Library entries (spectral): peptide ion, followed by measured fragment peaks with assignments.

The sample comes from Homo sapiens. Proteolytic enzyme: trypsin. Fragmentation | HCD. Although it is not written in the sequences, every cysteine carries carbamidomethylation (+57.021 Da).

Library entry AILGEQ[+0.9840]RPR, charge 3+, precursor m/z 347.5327
mz 112.087 abund 0.02 [imm(R-NH3)]
mz 114.091 abund 0.01
mz 129.102 abund 0.02
mz 136.076 abund 0.02
mz 150.988 abund 0.01
mz 152.984 abund 0.01
mz 157.134 abund 0.91 [a2]
mz 171.113 abund 0.03 [int. LG]
mz 175.119 abund 0.06 [y1]
mz 185.042 abund 0.01
mz 185.129 abund 0.22 [b2]
mz 187.072 abund 0.01 [int. GE]
mz 199.181 abund 0.02
mz 214.640 abund 0.03 [y3 2+]
mz 254.161 abund 0.02 [y2-H2O]
mz 272.172 abund 0.10 [y2]
mz 279.161 abund 0.09 [y4 2+]
mz 286.971 abund 0.02
mz 300.156 abund 0.01 [int. LGE]
mz 304.980 abund 0.03
mz 372.193 abund 0.16 [y6 2+]
mz 411.248 abund 0.02 [y3-NH3]
mz 419.731 abund 0.01 [y7-H2O 2+]
mz 420.221 abund 0.03 [y7-NH3 2+]
mz 428.282 abund 0.03
mz 428.736 abund 1.00 [y7 2+]
mz 485.277 abund 0.04 [y8 2+]
mz 540.289 abund 0.04 [y4-NH3]
mz 557.318 abund 0.02 [y4]
mz 585.299 abund 0.03
mz 660.354 abund 0.03
mz 669.335 abund 0.03 [y5-NH3]
mz 682.353 abund 0.01
mz 683.349 abund 0.02
mz 700.363 abund 0.03
mz 726.352 abund 0.11 [y6-NH3]
mz 743.378 abund 0.02 [y6]
How sure: 0.99

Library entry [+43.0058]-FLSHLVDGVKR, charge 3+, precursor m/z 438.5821
mz 120.081 abund 0.96 [imm(F)]
mz 129.102 abund 0.16
mz 163.087 abund 0.80 [a1]
mz 166.061 abund 0.05
mz 167.093 abund 0.04
mz 173.129 abund 0.03
mz 175.119 abund 0.35 [y1]
mz 179.093 abund 0.03
mz 185.165 abund 0.04
mz 191.082 abund 0.32 [b1]
mz 197.103 abund 0.14 [int. SH-CO]
mz 207.088 abund 0.06 [int. SH-H2O]
mz 208.072 abund 0.11
mz 223.155 abund 0.14 [int. HL-CO]
mz 225.098 abund 0.78 [int. SH]
mz 230.156 abund 0.32 [y4 2+]
mz 233.165 abund 0.28
mz 251.150 abund 0.17 [int. HL]
mz 259.144 abund 0.09
mz 261.160 abund 0.08
mz 276.182 abund 0.03
mz 286.188 abund 0.06 [y2-NH3]
mz 287.669 abund 0.04 [y5 2+]
mz 302.161 abund 0.05
mz 303.214 abund 0.24 [y2]
mz 304.165 abund 0.04 [b2]
mz 308.519 abund 0.06 [y8 3+]
mz 320.172 abund 0.16 [int. LSH-H2O]
mz 331.526 abund 0.04
mz 337.203 abund 0.04 [y6 2+]
mz 337.530 abund 0.07 [y9 3+]
mz 338.182 abund 0.56 [int. LSH]
mz 393.745 abund 0.07 [y7 2+]
mz 402.283 abund 0.05 [y3]
mz 409.256 abund 0.03
mz 423.272 abund 0.05
mz 442.277 abund 0.05 [y4-NH3]
mz 451.266 abund 0.07 [int. LSHL]
mz 453.269 abund 0.04 [y8-H2O 2+]
mz 459.304 abund 0.63 [y4]
mz 462.274 abund 0.60 [y8 2+]
mz 465.246 abund 0.05 [int. HLVD]
mz 479.266 abund 0.09
mz 485.251 abund 0.05
mz 488.272 abund 0.03
mz 496.785 abund 0.06 [y9-H2O 2+]
mz 505.791 abund 0.52 [y9 2+]
mz 511.229 abund 0.10
mz 528.256 abund 0.05 [b4]
mz 550.334 abund 0.03
mz 552.278 abund 0.06
mz 553.327 abund 0.05 [y10-H2O 2+]
mz 557.303 abund 0.05 [y5-NH3]
mz 562.333 abund 0.20 [y10 2+]
mz 574.331 abund 0.61 [y5]
mz 598.337 abund 0.03
mz 624.312 abund 0.03
mz 655.389 abund 0.04 [y6-H2O]
mz 656.367 abund 0.03 [y6-NH3]
mz 665.362 abund 0.04
mz 673.399 abund 0.95 [y6]
mz 768.474 abund 0.05 [y7-H2O]
mz 786.483 abund 1.00 [y7]
mz 923.544 abund 0.05 [y8]
How sure: 0.99

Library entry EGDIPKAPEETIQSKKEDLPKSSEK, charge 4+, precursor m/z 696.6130
mz 101.071 abund 0.17 [imm(Q)]
mz 102.055 abund 0.27 [a1]
mz 110.071 abund 0.17
mz 120.081 abund 0.19
mz 129.102 abund 1.00 [y1-H2O]
mz 130.086 abund 0.08 [y1-NH3]
mz 147.113 abund 0.08 [y1]
mz 166.061 abund 0.26
mz 169.060 abund 0.07 [b2-H2O]
mz 175.119 abund 0.09
mz 178.052 abund 0.07
mz 201.123 abund 0.06
mz 207.123 abund 0.18
mz 226.154 abund 0.42 [int. PK]
mz 235.118 abund 0.63
mz 284.087 abund 0.33 [b3-H2O]
mz 297.193 abund 0.30 [int. PKA]
mz 302.098 abund 0.34 [b3]
mz 338.190 abund 0.12 [y6 2+]
mz 369.178 abund 0.34
mz 387.185 abund 0.09
mz 391.209 abund 0.07
mz 394.729 abund 0.09 [y7 2+]
mz 450.217 abund 0.15 [y4]
mz 523.291 abund 0.06 [int. PKAPE]
mz 539.634 abund 0.06 [y14 3+]
mz 540.302 abund 0.07
mz 593.316 abund 0.07
mz 642.316 abund 0.21
mz 642.431 abund 0.10
mz 643.961 abund 0.20
mz 652.328 abund 0.19 [int. PKAPEE]
mz 658.355 abund 0.06
mz 659.353 abund 0.08 [y17 3+]
mz 660.837 abund 0.08
mz 675.367 abund 0.35 [y6]
mz 687.606 abund 0.08
mz 688.366 abund 0.28 [y12 2+]
mz 691.695 abund 0.17 [y18 3+]
mz 692.013 abund 0.09
mz 692.119 abund 0.07 [precursor-H2O 4+]
mz 692.359 abund 0.34 [precursor-NH3 4+]
mz 692.609 abund 0.26 [precursor-NH3 4+ isotope]
mz 743.396 abund 0.09 [y13-H2O 2+]
mz 743.884 abund 0.24 [y13-NH3 2+]
mz 752.396 abund 0.18 [y13 2+]
mz 753.373 abund 0.18
mz 784.747 abund 0.07
mz 787.387 abund 0.10
mz 788.414 abund 0.18
mz 790.419 abund 0.27 [y21 3+]
mz 808.944 abund 0.06 [y14 2+]
mz 848.381 abund 0.76
mz 859.475 abund 0.15 [y15 2+]
mz 874.104 abund 0.06
mz 885.460 abund 0.07 [y24 3+]
mz 923.988 abund 0.08 [y16 2+]
mz 1014.502 abund 0.07 [y9-H2O]
mz 1028.031 abund 0.07 [y18-H2O 2+]
mz 1037.041 abund 0.37 [y18 2+]
mz 1072.557 abund 0.33 [y19 2+]
mz 1101.544 abund 0.06
mz 1149.538 abund 0.07 [b11-H2O]
mz 1160.606 abund 0.06 [y10]
How sure: 0.99